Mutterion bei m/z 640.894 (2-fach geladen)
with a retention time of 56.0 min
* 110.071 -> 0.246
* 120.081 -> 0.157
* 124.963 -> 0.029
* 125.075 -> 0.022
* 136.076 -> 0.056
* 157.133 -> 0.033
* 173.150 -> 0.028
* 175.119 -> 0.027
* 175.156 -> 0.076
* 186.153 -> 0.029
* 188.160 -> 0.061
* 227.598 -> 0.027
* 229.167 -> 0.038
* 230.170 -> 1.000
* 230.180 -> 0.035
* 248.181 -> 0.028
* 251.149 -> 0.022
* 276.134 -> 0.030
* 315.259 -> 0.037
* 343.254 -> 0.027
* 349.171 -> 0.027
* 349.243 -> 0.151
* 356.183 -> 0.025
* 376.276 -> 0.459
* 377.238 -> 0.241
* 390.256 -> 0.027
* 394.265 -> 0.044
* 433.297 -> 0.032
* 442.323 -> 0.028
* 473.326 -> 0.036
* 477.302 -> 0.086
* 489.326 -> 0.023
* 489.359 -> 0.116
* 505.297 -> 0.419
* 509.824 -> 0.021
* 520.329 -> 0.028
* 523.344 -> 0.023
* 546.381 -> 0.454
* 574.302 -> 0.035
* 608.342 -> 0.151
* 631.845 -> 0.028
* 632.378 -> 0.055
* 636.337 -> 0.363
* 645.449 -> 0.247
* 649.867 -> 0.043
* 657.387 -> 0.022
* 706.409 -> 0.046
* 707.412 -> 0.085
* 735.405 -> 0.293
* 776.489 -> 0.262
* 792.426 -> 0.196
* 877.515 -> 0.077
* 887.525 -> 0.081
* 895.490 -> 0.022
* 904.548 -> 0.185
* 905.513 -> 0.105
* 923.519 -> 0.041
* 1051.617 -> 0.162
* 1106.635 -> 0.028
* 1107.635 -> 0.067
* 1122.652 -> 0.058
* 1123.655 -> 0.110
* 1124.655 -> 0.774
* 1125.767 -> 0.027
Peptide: [TMT6plex]-FQMVGLK[TMT6plex]
Estimated confidence: 99%
Modified residues: a TMT 6/10/11-plex tag on the N-terminus and a TMT 6/10/11-plex tag on K7 | Chemical formula: C54[13C]8H103N11[15N]2O13S | Monoisotopic mass: 1279.7728 Da | Intensity explained: 66% | Bond coverage: 6 of 6 | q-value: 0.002 | Protein match: Parvalbumin alpha (Pvalb, P32848) | Protein positions: 31-37 | Species: Mus musculus | Termini: one end was not made by the enzyme | Stretches of unproven order: none
Assignments:
ion	m/z
tag ion	230.170
y1	376.276
y3	546.381
b2	505.297
b3	636.337
b4	735.405
y5	776.489
y4	645.449
b1	377.238
b5	792.426
y6	904.548
imm. F	120.081
a3	608.342
a1	349.243
y2	489.359
b6	905.513
a2	477.302
a4	707.412
y6-NH3	887.525
a6	877.515
precursor-NH3^2+	632.378

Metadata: Species sampled: Mus musculus. Enzyme used for proteolysis: trypsin. Precursors were fragmented using HCD; instrument: Orbitrap Exploris 240.